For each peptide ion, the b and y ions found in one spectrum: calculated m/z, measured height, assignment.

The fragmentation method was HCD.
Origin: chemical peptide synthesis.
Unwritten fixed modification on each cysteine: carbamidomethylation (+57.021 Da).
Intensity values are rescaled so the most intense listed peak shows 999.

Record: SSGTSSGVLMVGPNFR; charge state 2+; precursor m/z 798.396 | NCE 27
175.071[40] <b2>
175.119[50] <y1>
232.093[20] <b3>
322.187[20] <y2>
333.140[80] <b4>
420.173[20] <b5>
507.205[20] <b6>
533.283[230] <y4>
590.305[999] <y5>
663.294[90] <b8>
689.373[490] <y6>
776.378[80] <b9>
820.413[579] <y7>
907.419[70] <b10>
933.497[849] <y8>
1006.487[70] <b11>
1032.566[170] <y9>
1063.509[20] <b12>
1089.587[360] <y10>
1176.619[310] <y11>
1263.651[250] <y12>
1364.699[20] <y13>
1421.721[30] <y14>

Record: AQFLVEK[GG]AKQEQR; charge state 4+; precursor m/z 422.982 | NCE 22
200.103[300] <b2>
280.643[10] <y4++>
303.178[40] <y2>
334.521[30] <y7+++>
347.171[140] <b3>
377.535[80] <y8+++>
380.209[130] <y6++>
410.558[150] <y9+++>
432.220[20] <y3>
448.253[120] <y10+++>
460.255[120] <b4>
497.276[659] <y11+++>
501.274[240] <b8++>
539.962[50] <y12+++>
559.324[40] <b5>
560.279[50] <y4>
565.799[649] <y8++>
615.333[999] <y9++>
671.875[180] <y10++>
688.374[60] <y5>
759.411[10] <y6>

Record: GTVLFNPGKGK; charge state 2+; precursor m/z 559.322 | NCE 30
147.113[30] <y1>
159.076[120] <b2>
204.134[110] <y2>
258.145[320] <b3>
332.229[40] <y3>
371.229[140] <b4>
374.211[40] <y7++>
389.251[40] <y4>
430.753[150] <y8++>
480.287[220] <y9++>
486.303[709] <y5>
518.297[30] <b5>
530.811[40] <y10++>
600.346[460] <y6>
747.415[999] <y7>
860.499[699] <y8>
959.567[140] <y9>
971.531[20] <b10>

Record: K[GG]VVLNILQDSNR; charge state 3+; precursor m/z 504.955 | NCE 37
175.119[160] <y1>
289.162[40] <y2>
310.143[10] <y5++>
342.214[80] <b2>
376.194[470] <y3>
441.282[160] <b3>
491.221[400] <y4>
554.366[140] <b4>
569.335[30] <b9++>
619.279[999] <y5>
668.409[420] <b5>
732.363[350] <y6>
781.493[230] <b6>
845.448[20] <y7>

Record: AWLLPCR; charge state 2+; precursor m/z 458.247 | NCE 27
175.119[100] <y1>
258.124[669] <b2>
371.208[200] <b3>
422.729[10] <y6++>
432.202[569] <y3>
484.292[10] <b4>
545.286[460] <y4>
658.370[999] <y5>